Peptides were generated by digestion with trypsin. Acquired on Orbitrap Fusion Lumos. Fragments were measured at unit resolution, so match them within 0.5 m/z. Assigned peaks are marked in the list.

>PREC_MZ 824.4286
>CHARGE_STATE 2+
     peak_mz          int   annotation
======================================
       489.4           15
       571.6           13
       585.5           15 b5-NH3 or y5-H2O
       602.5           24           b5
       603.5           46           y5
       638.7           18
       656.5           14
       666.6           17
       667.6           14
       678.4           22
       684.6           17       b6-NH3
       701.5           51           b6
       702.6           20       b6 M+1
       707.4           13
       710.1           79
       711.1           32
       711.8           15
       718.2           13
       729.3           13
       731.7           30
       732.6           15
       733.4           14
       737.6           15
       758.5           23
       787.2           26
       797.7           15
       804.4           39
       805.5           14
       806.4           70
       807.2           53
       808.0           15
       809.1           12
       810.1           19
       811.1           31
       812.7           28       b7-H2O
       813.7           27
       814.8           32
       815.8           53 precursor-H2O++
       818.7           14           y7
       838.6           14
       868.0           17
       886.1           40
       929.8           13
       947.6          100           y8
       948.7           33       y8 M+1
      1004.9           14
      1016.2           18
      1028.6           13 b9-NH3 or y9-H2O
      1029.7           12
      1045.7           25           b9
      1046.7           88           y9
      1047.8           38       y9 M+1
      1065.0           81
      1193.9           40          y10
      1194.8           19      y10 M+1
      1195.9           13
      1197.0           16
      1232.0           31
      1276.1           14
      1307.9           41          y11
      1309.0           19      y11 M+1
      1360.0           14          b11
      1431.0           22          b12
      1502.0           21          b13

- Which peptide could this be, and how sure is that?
  ININFVESQWQAAK
Chance of being right: 99%